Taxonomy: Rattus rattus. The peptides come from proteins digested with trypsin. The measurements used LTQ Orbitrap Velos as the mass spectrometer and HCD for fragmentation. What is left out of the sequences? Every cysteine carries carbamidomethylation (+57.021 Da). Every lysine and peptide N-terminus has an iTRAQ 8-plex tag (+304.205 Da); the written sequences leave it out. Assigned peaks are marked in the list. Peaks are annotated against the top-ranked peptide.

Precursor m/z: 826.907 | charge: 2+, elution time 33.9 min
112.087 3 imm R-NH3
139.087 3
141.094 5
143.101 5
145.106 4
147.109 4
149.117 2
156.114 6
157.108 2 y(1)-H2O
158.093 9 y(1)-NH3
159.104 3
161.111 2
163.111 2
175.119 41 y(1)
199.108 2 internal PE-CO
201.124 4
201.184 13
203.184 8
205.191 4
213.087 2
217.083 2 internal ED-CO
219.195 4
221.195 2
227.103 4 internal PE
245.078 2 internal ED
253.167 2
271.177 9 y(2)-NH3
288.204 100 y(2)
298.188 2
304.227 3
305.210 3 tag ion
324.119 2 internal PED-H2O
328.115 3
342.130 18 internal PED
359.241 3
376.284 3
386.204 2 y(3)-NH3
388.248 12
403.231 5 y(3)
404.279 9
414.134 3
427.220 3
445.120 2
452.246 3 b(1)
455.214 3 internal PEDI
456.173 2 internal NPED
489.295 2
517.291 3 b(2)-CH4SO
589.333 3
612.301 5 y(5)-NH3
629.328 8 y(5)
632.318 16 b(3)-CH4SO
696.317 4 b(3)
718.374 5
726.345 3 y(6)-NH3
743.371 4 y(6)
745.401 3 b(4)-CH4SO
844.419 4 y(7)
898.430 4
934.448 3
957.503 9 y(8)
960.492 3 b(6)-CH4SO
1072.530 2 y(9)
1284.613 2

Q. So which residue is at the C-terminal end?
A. R (arginine).

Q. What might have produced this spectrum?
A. M(+15.99)EDLTNPEDIR
Assignment confidence: very high
Another precursor seems to contribute: VVTDTDETELAR/2 at m/z 826.94, with y(3) = 359.241, y(5) = 589.333, y(6) = 718.374, y(8) = 934.448